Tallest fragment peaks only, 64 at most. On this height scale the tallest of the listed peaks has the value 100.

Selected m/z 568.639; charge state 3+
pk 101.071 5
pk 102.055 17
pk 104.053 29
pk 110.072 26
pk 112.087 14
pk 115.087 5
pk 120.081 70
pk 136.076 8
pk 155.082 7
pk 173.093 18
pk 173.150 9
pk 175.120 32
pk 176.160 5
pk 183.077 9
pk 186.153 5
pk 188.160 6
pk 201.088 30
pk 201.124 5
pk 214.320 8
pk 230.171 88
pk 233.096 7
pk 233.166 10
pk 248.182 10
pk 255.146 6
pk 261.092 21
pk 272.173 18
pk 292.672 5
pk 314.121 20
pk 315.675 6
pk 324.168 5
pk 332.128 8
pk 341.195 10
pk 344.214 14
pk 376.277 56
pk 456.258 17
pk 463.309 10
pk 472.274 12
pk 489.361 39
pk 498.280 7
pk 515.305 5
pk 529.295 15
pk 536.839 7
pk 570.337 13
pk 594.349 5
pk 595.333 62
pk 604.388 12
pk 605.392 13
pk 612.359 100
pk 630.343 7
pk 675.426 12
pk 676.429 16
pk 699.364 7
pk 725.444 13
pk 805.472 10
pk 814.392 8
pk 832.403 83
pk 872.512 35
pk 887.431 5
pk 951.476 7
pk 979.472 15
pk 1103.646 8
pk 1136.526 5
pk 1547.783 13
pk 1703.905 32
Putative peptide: [+229.1629]-NQGTSDFLPSRPR (0.99)
Mods: a TMT 6/10/11-plex tag on the N-terminus
Formula: C70[13C]4H119N22[15N]O23
Theoretical neutral mass: 1702.8954 Da
Cleavages seen: 10 of 12
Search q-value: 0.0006
Taxon: Homo sapiens
Order not fixed by the main ion series: S5-D6, S10-R11
Matched peaks: y5+ 612.359, intact tag 230.171, b6+ 832.403, immonium F 120.081, y5-NH3+ 595.333, y7+ 872.512, prec+ 1703.905, y1+ 175.120, y2+ 272.173, b7+ 979.472, b3+ 529.295, b1+ 344.214, immonium R-NH3 112.087, y6+ 725.444, b2+ 472.274, int PSR 341.195, b6-H2O+ 814.392, b4+ 630.343, y4-NH3+ 498.280, b5-H2O+ 699.364, a7+ 951.476, y2-NH3+ 255.146, immonium Q 101.071, y5-H2O+ 594.349, y4+ 515.305

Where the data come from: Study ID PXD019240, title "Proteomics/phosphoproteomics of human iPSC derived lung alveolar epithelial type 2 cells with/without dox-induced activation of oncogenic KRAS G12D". Sample organism: Homo sapiens. Recorded for this sample: strain: iPSC line with NKX2-1 GFP and SFTPC tdTomato reporters; material: iPSC-derived alveolar epithelial type 2 cells; genotype: doxycycline-inducible KRAS G12D in AAVS1; extract: whole proteome; tmt mix: doxycycline vs vehicle. The enzyme used for digestion was trypsin. The measurements were made on Q Exactive HF-X. Note that fragments of known charge are reported as if singly charged.